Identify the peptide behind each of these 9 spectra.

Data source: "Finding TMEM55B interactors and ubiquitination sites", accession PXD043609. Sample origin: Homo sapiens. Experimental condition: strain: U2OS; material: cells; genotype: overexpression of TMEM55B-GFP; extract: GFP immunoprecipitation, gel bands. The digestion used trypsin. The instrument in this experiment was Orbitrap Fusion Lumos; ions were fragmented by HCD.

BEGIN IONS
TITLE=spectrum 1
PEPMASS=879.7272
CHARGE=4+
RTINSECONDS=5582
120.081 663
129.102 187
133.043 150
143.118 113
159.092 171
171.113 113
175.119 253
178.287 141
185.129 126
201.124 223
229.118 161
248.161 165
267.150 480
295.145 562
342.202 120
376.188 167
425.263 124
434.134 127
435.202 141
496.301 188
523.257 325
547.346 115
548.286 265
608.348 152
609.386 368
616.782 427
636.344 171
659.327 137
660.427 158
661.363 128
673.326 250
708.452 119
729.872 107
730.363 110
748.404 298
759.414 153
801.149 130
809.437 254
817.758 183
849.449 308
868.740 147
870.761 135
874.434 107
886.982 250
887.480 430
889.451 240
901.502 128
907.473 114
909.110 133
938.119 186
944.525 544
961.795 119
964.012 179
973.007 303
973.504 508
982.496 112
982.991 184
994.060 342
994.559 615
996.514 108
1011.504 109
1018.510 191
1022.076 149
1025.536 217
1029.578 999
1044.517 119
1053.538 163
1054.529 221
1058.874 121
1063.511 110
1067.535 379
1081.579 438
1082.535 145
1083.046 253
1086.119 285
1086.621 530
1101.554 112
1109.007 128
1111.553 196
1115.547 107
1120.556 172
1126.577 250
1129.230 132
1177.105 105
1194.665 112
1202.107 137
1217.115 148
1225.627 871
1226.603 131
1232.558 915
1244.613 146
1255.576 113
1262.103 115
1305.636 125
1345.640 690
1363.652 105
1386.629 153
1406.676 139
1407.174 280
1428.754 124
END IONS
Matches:
  NFLREVDADGDLIAVSNLNDSDKLQLLSLVTK 90%
Fragment matches:
y_2 248.161
y_5 547.346
y_6 660.427
y_17^2 944.525
y_18^2 994.060
y_19^2 1029.578
y_20^2 1086.119
y_27^2 1428.754
b_6 759.414
b_11 1232.558
b_11^2 616.782
b_12 1345.640
b_12^2 673.326
b_13^2 729.872
y_1-H2O 129.102
int. DLI 342.202
immonium F 120.081
y_18^2 13C 994.559
y_20^2 13C 1086.621

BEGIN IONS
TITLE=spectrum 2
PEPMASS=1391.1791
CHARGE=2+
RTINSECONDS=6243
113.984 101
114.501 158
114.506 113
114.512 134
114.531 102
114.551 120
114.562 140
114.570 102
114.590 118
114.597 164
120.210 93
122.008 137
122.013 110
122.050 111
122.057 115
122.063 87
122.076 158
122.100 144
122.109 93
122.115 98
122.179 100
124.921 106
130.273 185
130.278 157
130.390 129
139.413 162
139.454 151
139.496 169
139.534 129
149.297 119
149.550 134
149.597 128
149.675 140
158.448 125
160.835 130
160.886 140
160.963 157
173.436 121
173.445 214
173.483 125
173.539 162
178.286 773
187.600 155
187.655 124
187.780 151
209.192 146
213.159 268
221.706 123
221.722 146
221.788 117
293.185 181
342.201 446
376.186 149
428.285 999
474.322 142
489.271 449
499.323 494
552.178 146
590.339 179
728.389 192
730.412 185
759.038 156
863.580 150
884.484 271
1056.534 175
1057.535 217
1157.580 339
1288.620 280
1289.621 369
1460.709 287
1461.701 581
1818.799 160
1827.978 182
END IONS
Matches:
  IVEFLQSFDEITAMTGDGVNDAPALK 90%
Fragment matches:
y_4 428.285
y_5 499.323
y_7 728.389
y_9 884.484
y_11 1056.534
y_12 1157.580
y_13 1288.620
y_15 1460.709
b_2 213.159
b_3 342.201
b_4 489.271
b_6 730.412
int. VEF 376.186
y_11 13C 1057.535
y_13 13C 1289.621

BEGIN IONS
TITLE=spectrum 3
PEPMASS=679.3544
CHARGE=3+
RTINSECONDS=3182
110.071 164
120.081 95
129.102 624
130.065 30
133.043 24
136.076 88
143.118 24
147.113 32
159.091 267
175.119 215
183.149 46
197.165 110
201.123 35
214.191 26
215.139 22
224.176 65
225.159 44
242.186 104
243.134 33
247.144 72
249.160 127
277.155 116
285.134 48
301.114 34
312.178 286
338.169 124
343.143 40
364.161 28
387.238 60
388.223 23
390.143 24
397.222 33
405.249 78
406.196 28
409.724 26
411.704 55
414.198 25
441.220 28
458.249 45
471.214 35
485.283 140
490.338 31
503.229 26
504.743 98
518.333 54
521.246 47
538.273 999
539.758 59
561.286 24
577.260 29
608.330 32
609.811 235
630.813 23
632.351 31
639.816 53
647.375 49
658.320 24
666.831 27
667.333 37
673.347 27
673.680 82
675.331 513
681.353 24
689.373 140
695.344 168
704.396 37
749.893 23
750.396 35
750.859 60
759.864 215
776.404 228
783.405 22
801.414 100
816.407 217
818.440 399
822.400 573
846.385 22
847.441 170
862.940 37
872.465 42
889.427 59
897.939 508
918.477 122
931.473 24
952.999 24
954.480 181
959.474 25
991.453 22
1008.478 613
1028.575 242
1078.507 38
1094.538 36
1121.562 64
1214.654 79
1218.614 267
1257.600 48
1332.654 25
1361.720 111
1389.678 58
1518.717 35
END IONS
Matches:
  KLYLEGNPLWFHPEHR 99%
Fragment matches:
y_1 175.119
y_2 312.178
y_3 441.220
y_4 538.273
y_5 675.331
y_5^2 338.169
y_6 822.400
y_6^2 411.704
y_7 1008.478
y_7^2 504.743
y_8 1121.562
y_8^2 561.286
y_9 1218.614
y_9^2 609.811
y_10 1332.654
y_10^2 666.831
y_11 1389.678
y_11^2 695.344
y_12 1518.717
y_12^2 759.864
y_13^2 816.407
y_14^2 897.939
y_15^2 954.480
b_2 242.186
b_3 405.249
b_4 518.333
b_5 647.375
b_6 704.396
b_7 818.440
b_7^2 409.724
b_8^2 458.249
b_9 1028.575
b_10 1214.654
b_11 1361.720
b_12^2 749.893
b_14^2 862.940
b_15^2 931.473
y_4-NH3 521.246
y_7-NH3 991.453
y_10-NH3^2 658.320
y_12-H2O^2 750.859
y_14-NH3^2 889.427
b_2-H2O 224.176
b_2-NH3 225.159
b_3-H2O 387.238
b_3-NH3 388.223
b_7-NH3 801.414
a_2 214.191
a_4 490.338
precursor-H2O^3 673.347
precursor-NH3^3 673.680
int. LE-CO 215.139
int. LE 243.134
int. LY-CO 249.160
int. LY 277.155
int. FH 285.134
int. EGN 301.114
int. HPE 364.161
int. PLW 397.222
int. YLE 406.196
int. LEGN 414.198
int. WFH 471.214
int. PLWFH 681.353
immonium H 110.071
immonium F 120.081
immonium Y 136.076
immonium W 159.091
y_10^2 13C 667.333
b_12^2 13C 750.396

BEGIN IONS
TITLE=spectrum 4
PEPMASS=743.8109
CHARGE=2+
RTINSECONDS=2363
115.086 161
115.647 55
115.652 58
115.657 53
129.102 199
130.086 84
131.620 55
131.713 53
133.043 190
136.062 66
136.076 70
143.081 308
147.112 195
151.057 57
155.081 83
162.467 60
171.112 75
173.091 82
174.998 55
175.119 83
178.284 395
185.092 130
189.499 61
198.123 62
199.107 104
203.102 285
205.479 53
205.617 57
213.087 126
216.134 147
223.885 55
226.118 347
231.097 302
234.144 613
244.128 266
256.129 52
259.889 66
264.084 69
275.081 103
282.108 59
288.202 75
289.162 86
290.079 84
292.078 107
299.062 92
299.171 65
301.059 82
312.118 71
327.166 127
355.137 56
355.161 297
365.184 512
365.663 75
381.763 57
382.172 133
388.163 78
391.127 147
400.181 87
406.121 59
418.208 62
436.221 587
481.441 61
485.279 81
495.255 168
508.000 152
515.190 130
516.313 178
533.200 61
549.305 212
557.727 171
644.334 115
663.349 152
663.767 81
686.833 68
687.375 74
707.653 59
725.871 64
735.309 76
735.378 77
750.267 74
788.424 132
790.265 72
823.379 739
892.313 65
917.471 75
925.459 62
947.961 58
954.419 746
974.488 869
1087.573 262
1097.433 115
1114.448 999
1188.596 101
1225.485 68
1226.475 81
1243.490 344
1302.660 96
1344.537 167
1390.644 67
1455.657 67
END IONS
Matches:
  AATEC[+57.0215]MC[+57.0215]NLAMSK 99%
Fragment matches:
y_1 147.112
y_2 234.144
y_3 365.184
y_4 436.221
y_5 549.305
y_6 663.349
y_7 823.379
y_8 954.419
y_9 1114.448
y_9^2 557.727
y_10 1243.490
y_11 1344.537
b_2 143.081
b_3 244.128
b_5 533.200
y_1-H2O 129.102
y_1-NH3 130.086
y_4-H2O 418.208
y_10-H2O 1225.485
y_11-H2O^2 663.767
b_3-H2O 226.118
b_4-H2O 355.161
b_5-H2O 515.190
a_2 115.086
a_3 216.134
int. AT-H2O 155.081
int. AT 173.091
int. TE-CO 203.102
int. TE-H2O 213.087
int. TE 231.097
int. C[+57.0215]M-CO 264.084
int. C[+57.0215]N 275.081
int. EC[+57.0215] 290.079
int. C[+57.0215]M 292.078
int. NLA 299.171
int. C[+57.0215]NL 388.163
int. TEC[+57.0215] 391.127
int. MC[+57.0215]N 406.121
immonium C(cam) 133.043

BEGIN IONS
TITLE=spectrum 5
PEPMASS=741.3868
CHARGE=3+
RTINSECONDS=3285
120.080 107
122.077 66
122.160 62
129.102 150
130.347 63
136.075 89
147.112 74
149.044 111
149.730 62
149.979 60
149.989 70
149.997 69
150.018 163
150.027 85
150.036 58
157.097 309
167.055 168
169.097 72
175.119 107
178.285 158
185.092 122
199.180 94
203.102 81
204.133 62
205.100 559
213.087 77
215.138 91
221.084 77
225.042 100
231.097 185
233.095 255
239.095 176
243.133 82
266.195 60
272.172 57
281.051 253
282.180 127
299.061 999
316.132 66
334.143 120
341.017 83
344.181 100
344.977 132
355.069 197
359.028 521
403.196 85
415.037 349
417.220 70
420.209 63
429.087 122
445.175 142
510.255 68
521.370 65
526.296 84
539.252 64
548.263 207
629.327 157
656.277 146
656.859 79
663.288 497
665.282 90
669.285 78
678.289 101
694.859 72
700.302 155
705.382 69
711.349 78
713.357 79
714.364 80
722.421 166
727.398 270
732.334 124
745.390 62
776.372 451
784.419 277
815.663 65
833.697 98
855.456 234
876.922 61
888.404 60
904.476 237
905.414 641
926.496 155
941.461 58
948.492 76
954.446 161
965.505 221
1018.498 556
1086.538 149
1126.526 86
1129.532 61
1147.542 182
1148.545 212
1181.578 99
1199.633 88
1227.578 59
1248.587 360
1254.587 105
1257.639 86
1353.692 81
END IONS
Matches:
  ENPVKGSPGVPSFAAGPPISEGK 90%
Fragment matches:
y_1 147.112
y_2 204.133
y_4 420.209
y_7 727.398
y_8 784.419
y_9 855.456
y_10 926.496
y_13 1257.639
y_13^2 629.327
b_10 965.505
y_1-H2O 129.102
b_15-NH3^2 711.349
immonium F 120.080

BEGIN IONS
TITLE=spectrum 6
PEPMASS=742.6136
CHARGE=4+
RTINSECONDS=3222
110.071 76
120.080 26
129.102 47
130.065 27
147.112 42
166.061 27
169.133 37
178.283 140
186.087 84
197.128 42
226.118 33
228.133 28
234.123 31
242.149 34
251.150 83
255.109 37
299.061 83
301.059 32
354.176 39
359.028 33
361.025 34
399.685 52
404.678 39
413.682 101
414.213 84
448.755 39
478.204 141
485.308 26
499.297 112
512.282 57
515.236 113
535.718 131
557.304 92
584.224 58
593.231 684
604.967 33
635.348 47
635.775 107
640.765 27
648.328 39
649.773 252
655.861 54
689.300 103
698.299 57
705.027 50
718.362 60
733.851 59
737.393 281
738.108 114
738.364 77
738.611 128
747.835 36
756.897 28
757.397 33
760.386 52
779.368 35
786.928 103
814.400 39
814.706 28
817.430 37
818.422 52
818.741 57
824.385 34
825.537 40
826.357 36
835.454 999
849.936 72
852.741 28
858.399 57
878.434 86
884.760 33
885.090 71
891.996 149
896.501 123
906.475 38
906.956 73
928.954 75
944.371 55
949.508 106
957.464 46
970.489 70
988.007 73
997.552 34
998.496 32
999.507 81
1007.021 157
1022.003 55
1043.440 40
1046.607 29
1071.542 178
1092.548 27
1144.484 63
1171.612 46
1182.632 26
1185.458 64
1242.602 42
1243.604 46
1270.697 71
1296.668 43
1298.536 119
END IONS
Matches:
  RGWDSSHEDDLPVYLARPGTTDQVPR 90%
Fragment matches:
y_4 499.297
y_9 970.489
y_12^2 655.861
y_13^2 737.393
y_14^2 786.928
y_15^2 835.454
y_15^3 557.304
y_16^2 891.996
y_17^2 949.508
y_18^2 1007.021
y_19^2 1071.542
y_20^3 760.386
b_4 515.236
b_6 689.300
b_7 826.357
b_7^2 413.682
b_8^2 478.204
b_9^2 535.718
b_10 1185.458
b_10^2 593.231
b_11 1298.536
b_11^2 649.773
b_12^2 698.299
b_13^2 747.835
b_7-H2O^2 404.678
b_10-H2O^2 584.224
b_11-H2O^2 640.765
precursor-H2O^4 738.108
precursor-NH3^4 738.364
int. PV-CO 169.133
int. PV 197.128
int. QV 228.133
immonium H 110.071
precursor-NH3^4 13C 738.611

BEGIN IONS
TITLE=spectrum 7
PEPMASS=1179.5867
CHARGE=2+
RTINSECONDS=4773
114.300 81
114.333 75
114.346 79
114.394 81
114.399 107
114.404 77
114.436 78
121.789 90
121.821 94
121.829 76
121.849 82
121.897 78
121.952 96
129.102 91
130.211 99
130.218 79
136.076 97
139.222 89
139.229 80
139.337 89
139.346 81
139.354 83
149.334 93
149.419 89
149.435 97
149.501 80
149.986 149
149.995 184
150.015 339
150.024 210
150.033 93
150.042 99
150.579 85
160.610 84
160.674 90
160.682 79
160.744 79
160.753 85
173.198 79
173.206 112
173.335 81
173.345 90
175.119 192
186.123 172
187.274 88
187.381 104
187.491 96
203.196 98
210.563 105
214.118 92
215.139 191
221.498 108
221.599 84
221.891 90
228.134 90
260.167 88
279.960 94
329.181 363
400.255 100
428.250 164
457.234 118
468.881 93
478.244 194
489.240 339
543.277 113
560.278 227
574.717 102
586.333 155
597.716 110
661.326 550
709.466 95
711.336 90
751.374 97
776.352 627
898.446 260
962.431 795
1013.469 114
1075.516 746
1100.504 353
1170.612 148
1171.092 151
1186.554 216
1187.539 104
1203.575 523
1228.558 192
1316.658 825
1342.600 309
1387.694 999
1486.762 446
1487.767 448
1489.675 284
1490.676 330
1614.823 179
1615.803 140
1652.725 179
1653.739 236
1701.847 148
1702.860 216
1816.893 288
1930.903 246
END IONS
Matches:
  TLNVDNSQVALQLWDTAGQER 99%
Fragment matches:
y_1 175.119
y_4 489.240
y_5 560.278
y_6 661.326
y_7 776.352
y_8 962.431
y_9 1075.516
y_10 1203.575
y_11 1316.658
y_12 1387.694
y_13 1486.762
y_14 1614.823
y_15 1701.847
b_2 215.139
b_3 329.181
b_4 428.250
b_5 543.277
y_10-NH3 1186.554
a_4 400.255
int. NV-CO 186.123
int. NV 214.118
int. LN 228.134
y_13 13C 1487.767
y_15 13C 1702.860

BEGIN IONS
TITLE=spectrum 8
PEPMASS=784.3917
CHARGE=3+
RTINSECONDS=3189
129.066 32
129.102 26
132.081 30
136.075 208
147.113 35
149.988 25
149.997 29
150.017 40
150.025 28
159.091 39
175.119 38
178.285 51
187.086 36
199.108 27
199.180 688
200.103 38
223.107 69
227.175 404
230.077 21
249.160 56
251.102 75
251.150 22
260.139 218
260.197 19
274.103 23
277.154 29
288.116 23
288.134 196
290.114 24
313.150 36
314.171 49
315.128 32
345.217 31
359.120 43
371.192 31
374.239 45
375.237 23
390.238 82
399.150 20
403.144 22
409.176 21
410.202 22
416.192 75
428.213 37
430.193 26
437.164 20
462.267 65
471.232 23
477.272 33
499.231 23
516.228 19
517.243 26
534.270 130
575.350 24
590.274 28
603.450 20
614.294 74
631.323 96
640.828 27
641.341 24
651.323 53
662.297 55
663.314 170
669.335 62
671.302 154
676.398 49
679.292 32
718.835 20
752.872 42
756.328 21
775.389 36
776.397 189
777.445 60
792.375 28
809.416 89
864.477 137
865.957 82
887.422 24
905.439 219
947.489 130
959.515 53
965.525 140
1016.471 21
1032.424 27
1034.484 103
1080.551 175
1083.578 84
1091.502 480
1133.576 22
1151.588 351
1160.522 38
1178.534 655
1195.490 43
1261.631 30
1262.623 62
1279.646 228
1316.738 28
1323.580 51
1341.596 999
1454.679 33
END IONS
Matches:
  GGDEVYLLC[+57.0215]DKVQKDDIEVR 90%
Fragment matches:
y_1 175.119
y_12^2 752.872
y_13^2 809.416
y_14^2 865.957
y_15^2 947.489
b_3 230.077
b_4 359.120
y_9-H2O 1083.578
immonium Y 136.075

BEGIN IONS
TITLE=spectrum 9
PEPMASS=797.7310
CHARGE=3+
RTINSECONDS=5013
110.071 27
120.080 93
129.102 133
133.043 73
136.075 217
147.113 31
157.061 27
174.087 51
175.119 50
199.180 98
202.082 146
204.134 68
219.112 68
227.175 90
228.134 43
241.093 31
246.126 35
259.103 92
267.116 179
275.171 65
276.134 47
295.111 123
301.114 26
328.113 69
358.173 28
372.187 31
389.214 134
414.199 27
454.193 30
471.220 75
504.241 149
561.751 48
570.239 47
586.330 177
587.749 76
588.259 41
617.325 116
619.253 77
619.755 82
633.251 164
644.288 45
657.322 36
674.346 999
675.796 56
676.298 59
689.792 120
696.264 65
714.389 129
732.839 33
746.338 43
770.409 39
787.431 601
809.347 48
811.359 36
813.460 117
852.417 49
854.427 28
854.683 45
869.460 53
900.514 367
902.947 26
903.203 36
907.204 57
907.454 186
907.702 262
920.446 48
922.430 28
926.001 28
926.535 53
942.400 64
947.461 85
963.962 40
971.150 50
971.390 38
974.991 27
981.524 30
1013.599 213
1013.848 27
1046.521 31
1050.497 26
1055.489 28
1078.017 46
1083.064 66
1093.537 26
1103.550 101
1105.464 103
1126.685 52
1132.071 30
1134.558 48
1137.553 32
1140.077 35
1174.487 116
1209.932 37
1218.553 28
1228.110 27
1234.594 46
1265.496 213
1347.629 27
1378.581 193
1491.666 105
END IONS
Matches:
  YMFQKDEYC[+57.0215]ILILGLDNAGK 99%
Fragment matches:
y_1 147.113
y_2 204.134
y_3 275.171
y_4 389.214
y_5 504.241
y_6 617.325
y_7 674.346
y_8 787.431
y_9 900.514
y_10 1013.599
y_11 1126.685
b_2 295.111
b_4 570.239
b_7 942.400
b_8 1105.464
b_9 1265.496
b_9^2 633.251
b_10 1378.581
b_10^2 689.792
b_11 1491.666
b_11^2 746.338
y_1-H2O 129.102
y_4-NH3 372.187
y_7-NH3 657.322
y_8-NH3 770.409
b_17-NH3^2 1050.497
a_2 267.116
int. IL-CO 199.180
int. IL 227.175
int. FQ 276.134
int. DNA 301.114
int. LDNA 414.199
immonium F 120.080
immonium C(cam) 133.043
immonium Y 136.075